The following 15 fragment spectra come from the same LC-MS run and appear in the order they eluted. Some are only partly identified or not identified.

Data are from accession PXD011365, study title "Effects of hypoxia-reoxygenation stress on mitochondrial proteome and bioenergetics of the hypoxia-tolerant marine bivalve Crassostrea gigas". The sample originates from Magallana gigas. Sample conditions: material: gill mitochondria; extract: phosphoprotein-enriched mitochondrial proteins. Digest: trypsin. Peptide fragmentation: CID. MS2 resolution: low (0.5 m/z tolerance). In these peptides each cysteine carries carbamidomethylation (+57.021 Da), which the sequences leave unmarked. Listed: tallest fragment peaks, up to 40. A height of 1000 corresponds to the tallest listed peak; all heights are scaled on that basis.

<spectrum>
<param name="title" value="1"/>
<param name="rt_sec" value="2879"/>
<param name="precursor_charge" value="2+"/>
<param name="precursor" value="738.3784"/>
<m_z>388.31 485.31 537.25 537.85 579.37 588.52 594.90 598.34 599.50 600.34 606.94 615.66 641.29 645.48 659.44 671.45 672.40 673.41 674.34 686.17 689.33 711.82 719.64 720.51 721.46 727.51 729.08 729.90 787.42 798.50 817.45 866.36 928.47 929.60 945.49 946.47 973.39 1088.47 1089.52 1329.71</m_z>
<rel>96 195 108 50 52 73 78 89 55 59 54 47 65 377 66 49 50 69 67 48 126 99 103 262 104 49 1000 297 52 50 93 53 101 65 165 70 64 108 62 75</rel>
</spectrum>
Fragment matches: 388.31 y4; 689.33 y6; 817.45 y7; 945.49 y8; 537.25 y9++; 594.90 y10++; 645.48 y11++; 659.44 b6; 787.42 b7; 973.39 b8; 1088.47 b9; 1329.71 b12; 485.31 y5-H2O; 671.45 y6-H2O; 672.40 y6-NH3; 928.47 y8-NH3; 641.29 b6-H2O; 729.08 parent-H2O++; 929.60 y8-NH3 isotope; 946.47 y8 isotope; 1089.52 b9 isotope
Top candidate: SVTDKQQWDAAVK, 0.99
PTMs: none
Explained intensity: 65%

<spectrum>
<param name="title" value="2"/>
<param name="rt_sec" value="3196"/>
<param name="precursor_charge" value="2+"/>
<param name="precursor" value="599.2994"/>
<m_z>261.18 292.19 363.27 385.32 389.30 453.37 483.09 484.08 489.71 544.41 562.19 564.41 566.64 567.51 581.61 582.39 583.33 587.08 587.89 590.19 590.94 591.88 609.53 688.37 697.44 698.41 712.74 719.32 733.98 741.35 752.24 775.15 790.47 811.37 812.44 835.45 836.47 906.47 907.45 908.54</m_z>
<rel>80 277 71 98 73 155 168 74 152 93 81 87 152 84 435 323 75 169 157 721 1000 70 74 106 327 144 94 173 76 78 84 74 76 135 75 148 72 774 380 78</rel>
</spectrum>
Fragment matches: 261.18 y2; 688.37 y6; 835.45 y7; 906.47 y8; 292.19 b2; 363.27 b3; 590.19 parent-H2O++; 836.47 y7 isotope; 907.45 y8 isotope
Top candidate: YQAFNEAINK, 0.90
PTMs: none
Explained intensity: 35%

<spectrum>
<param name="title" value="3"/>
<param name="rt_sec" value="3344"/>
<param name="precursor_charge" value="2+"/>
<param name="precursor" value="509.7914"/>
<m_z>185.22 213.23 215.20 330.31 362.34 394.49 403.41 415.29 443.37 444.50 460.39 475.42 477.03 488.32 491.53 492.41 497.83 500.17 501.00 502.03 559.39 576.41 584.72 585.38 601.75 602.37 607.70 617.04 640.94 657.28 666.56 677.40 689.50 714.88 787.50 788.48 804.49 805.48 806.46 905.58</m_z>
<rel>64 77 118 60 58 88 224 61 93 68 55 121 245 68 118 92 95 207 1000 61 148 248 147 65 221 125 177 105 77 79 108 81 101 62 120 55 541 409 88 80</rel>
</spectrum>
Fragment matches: 362.34 y3; 475.42 y4; 576.41 y5; 689.50 y6; 804.49 y7; 905.58 y8; 215.20 b2; 330.31 b3; 443.37 b4; 559.39 y5-NH3; 787.50 y7-NH3; 415.29 a4; 501.00 parent-H2O++; 788.48 y7-NH3 isotope
Top candidate: LTDLTLNTK, 0.99
PTMs: none
Explained intensity: 47%
Protein match: Fibronectin type-III domain-containing protein (A0A8W8LP00)
Protein positions: 157-165
Taxon: Magallana gigas

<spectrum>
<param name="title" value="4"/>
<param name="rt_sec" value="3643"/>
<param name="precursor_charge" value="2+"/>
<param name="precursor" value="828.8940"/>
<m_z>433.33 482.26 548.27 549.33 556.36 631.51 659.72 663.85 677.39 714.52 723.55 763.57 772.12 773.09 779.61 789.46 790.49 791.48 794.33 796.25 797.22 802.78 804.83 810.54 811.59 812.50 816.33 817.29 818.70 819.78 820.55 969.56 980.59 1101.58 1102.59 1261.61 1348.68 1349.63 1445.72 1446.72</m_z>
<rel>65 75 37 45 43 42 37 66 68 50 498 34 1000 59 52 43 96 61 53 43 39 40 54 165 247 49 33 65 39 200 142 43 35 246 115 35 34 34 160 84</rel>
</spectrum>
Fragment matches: 433.33 y4; 548.27 y5; 677.39 y6; 790.49 y7; 1101.58 y10; 1261.61 y11; 631.51 y11++; 1348.68 y12; 1445.72 y13; 723.55 y13++; 772.12 y14++; 556.36 b5; 980.59 b9; 819.78 parent-H2O++; 791.48 y7 isotope; 1102.59 y10 isotope; 1349.63 y12 isotope; 1446.72 y13 isotope
Top candidate: NPPSCPTLLEDSAQK, 0.90
PTMs: only the fixed ones
Explained intensity: 66%

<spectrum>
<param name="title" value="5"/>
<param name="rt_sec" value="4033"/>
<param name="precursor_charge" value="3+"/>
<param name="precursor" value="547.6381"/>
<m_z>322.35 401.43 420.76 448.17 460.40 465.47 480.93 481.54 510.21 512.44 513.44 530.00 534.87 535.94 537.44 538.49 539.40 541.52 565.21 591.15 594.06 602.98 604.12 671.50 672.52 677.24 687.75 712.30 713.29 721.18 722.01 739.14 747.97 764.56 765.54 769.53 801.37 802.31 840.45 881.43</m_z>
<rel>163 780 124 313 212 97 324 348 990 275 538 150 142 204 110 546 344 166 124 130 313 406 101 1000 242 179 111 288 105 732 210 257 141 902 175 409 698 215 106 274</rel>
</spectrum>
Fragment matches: 801.37 y7; 401.43 y7++; 465.47 y8++; 602.98 y10++; 671.50 y11++; 448.17 y11+++; 721.18 y12++; 480.93 y12+++; 764.56 y13++; 510.21 y13+++; 565.21 b5; 712.30 b6; 840.45 b7; 420.76 b7++; 591.15 b10++; 747.97 b13++; 460.40 y4 or b8-H2O++; 713.29 b6 isotope; 802.31 y7 isotope
Top candidate: LSVHQFKPEDITVK, 0.99
PTMs: none
Explained intensity: 59%

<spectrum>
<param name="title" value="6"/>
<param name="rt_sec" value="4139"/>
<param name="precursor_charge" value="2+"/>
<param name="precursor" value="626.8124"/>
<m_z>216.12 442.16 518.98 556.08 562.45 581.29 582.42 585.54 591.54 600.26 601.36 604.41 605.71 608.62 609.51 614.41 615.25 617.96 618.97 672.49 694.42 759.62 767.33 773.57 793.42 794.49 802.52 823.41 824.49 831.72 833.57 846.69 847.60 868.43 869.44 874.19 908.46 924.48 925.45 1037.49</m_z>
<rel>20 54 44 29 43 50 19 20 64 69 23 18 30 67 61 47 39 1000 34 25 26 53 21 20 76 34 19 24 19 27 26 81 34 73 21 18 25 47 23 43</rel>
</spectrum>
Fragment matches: 581.29 y4; 694.42 y5; 823.41 y6; 924.48 y7; 1037.49 y8; 216.12 b2; 672.49 b6; 617.96 parent-H2O++; 582.42 y4 isotope; 925.45 y7 isotope
Top candidate: SQITELYDQR, 0.99
PTMs: none
Explained intensity: 52%
Protein match: LisH domain-containing protein (A0A8W8JRV7)
Protein positions: 297-306
Taxon: Magallana gigas

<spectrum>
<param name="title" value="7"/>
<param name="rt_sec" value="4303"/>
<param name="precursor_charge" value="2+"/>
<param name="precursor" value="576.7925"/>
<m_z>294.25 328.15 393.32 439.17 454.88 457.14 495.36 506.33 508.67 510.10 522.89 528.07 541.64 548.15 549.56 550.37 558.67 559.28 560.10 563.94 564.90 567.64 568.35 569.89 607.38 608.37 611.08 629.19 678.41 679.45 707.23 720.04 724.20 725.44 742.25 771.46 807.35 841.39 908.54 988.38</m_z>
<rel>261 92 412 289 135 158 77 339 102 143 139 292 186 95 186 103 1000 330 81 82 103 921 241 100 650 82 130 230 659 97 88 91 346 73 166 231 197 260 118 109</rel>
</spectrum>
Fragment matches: 294.25 y2; 393.32 y3; 506.33 y4; 607.38 y5; 678.41 y6; 807.35 y7; 908.54 y8; 454.88 y8++; 328.15 b3-H2O; 457.14 b4-H2O; 629.19 b6-H2O; 742.25 b7-H2O; 841.39 b8-H2O; 988.38 b9-H2O; 567.64 parent-H2O++; 608.37 y5 isotope; 679.45 y6 isotope
Top candidate: EDTEATIVFK, 0.99
PTMs: none
Explained intensity: 52%

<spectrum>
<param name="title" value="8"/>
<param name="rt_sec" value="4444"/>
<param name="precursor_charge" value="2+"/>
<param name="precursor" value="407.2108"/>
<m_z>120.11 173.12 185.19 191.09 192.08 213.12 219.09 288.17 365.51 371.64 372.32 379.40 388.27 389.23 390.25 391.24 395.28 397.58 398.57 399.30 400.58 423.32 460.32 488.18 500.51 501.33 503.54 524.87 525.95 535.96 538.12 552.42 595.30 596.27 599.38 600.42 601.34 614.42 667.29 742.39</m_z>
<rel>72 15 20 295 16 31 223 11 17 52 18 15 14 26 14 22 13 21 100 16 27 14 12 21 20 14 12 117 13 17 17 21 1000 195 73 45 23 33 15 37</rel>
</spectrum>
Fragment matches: 595.30 y5; 742.39 y6; 371.64 y6++; 219.09 b2; 391.24 b4; 191.09 a2; 120.11 immonium F; 596.27 y5 isotope
Top candidate: AFGDYLK, 0.99
PTMs: none
Explained intensity: 69%

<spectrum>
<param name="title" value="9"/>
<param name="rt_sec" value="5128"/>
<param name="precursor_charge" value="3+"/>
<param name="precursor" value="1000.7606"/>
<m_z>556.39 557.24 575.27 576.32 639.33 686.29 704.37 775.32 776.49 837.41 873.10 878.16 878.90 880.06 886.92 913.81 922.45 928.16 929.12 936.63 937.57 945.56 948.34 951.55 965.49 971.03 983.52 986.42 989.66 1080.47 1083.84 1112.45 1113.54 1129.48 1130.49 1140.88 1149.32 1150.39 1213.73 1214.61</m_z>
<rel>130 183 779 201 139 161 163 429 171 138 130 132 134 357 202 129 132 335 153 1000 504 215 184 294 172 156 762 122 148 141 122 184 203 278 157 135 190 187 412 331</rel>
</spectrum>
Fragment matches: 575.27 y5; 704.37 y6; 775.32 y7; 1129.48 y10; 1080.47 b9; 880.06 b14++; 936.63 b15++; 1113.54 b18++; 1149.32 b19++; 1213.73 b20++; 557.24 y5-H2O; 1112.45 y10-NH3; 686.29 y6-H2O or y12++; 576.32 y5 isotope; 776.49 y7 isotope; 1130.49 y10 isotope
Top candidate: VQVDIEHVCDCDCQLQPEAEPDSEK, 0.90
PTMs: only the fixed ones
Explained intensity: 50%

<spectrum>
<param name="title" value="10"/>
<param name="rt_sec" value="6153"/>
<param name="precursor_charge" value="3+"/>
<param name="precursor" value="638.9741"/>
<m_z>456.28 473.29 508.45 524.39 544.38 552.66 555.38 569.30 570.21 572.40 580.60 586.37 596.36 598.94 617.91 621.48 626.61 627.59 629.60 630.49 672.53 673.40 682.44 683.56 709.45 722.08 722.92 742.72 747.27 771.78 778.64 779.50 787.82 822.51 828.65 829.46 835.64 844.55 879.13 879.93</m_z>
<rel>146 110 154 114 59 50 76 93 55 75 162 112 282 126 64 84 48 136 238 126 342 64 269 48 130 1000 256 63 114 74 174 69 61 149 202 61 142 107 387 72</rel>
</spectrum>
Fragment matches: 598.94 y10++; 672.53 y11++; 722.08 y12++; 778.64 y13++; 835.64 y14++; 879.13 y15++; 473.29 b5; 572.40 b6; 709.45 b14++; 456.28 b5-NH3
Top candidate: SASNIVFSNGDLDPWHR, 0.90
PTMs: none
Explained intensity: 43%

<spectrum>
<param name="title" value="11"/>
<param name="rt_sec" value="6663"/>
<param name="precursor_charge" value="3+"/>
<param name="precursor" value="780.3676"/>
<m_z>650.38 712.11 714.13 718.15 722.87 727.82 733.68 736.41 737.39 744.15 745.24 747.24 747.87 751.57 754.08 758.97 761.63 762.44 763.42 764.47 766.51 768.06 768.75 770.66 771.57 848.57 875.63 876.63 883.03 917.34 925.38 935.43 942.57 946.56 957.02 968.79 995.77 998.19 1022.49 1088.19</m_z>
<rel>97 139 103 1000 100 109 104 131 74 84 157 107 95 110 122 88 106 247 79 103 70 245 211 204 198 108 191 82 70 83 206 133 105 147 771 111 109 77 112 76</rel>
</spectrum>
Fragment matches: 848.57 y8; 935.43 y9; 1022.49 y10; 946.56 b19++; 1088.19 b22-H2O++
Top candidate: DASESPANTPFSLSSDDGIVTTK, 0.90
PTMs: none
Explained intensity: 9%

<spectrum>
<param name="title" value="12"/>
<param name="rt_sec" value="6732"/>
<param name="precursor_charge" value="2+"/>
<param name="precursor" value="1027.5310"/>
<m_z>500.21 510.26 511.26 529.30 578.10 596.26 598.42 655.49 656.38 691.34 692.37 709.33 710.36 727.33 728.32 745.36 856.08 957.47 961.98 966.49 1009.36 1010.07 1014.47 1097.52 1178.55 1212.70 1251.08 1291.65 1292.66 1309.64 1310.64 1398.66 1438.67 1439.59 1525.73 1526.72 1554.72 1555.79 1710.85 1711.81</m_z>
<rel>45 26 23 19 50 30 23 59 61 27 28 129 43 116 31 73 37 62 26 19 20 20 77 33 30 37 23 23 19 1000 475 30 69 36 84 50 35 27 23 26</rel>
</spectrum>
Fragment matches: 500.21 y4; 656.38 y6; 957.47 y9; 1014.47 y10; 1212.70 y12; 1309.64 y13; 655.49 y13++; 1438.67 y14; 1525.73 y15; 529.30 b6; 745.36 b8; 1398.66 b15; 1554.72 b17; 1710.85 b18; 1291.65 y13-H2O; 727.33 b8-H2O; 1310.64 y13 isotope; 1439.59 y14 isotope; 1555.79 b17 isotope; 1711.81 b18 isotope
Top candidate: GGLTSLSEPPTGPGFGVRPDL, 0.99
PTMs: none
Explained intensity: 78%

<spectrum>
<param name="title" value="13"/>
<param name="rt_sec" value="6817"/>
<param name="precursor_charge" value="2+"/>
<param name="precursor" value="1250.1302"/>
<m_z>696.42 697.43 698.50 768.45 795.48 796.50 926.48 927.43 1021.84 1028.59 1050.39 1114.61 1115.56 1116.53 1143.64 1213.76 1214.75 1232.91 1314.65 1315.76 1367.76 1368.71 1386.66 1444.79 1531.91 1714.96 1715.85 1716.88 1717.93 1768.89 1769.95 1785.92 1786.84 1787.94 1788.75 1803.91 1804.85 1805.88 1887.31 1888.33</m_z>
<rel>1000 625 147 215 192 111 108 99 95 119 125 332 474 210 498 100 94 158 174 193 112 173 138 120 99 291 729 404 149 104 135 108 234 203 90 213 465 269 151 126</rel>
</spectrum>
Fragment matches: 696.42 y7; 795.48 y8; 926.48 y9; 1114.61 y11; 1213.76 y12; 1314.65 y13; 1714.96 y17; 1021.84 y21++; 1803.91 b18; 768.45 b8-NH3; 1367.76 b14-H2O; 1368.71 b14-NH3; 1785.92 b18-H2O; 1786.84 b18-NH3; 1028.59 a11; 796.50 y8 isotope; 1214.75 y12 isotope; 1787.94 b18-NH3 isotope
Top candidate: LTWGGVGNPSSETVSTMVPLNGAPK, 0.90
PTMs: none
Explained intensity: 41%

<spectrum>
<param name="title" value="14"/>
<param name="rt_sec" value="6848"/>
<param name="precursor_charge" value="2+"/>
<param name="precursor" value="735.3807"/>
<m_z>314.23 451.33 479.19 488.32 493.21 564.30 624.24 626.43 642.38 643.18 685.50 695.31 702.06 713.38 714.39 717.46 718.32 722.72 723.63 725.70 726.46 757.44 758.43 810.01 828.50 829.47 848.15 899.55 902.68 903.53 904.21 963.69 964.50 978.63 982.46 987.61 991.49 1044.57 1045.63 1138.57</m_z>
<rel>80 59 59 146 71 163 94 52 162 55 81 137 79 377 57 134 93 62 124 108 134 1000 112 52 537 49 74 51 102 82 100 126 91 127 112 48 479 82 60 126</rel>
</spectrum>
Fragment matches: 488.32 y4; 757.44 y7; 828.50 y8; 991.49 y9; 1138.57 y10; 626.43 y11++; 479.19 b4; 713.38 b6; 982.46 b9; 314.23 b3-H2O; 624.24 b5-H2O; 695.31 b6-H2O; 451.33 a4; 642.38 b5 or y6-H2O; 726.46 parent-H2O++; 714.39 b6 isotope; 758.43 y7 isotope; 829.47 y8 isotope
Top candidate: MSLFYAPATPMLK, 0.99
PTMs: none
Explained intensity: 66%

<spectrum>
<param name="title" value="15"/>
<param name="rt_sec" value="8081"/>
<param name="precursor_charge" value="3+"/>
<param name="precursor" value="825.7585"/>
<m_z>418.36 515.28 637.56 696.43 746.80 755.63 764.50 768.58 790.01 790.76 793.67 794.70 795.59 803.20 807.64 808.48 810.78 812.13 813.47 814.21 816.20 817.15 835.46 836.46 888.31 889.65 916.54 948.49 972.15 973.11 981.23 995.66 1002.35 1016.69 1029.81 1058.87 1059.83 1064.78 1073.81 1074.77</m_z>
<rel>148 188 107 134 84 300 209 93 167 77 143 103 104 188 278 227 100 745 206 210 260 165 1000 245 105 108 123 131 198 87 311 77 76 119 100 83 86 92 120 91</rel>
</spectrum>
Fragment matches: 637.56 y5; 835.46 y7; 418.36 y7++; 948.49 y8; 981.23 y17++; 1016.69 y18++; 1073.81 y19++; 515.28 b5; 764.50 b14++; 755.63 b14-H2O++; 812.13 b15-H2O++; 836.46 y7 isotope
Top candidate: DTLNAPINFAIQQTLPTGYQNR, 0.45; or DTLNAPINFALQQTLPTGYQNR, 0.45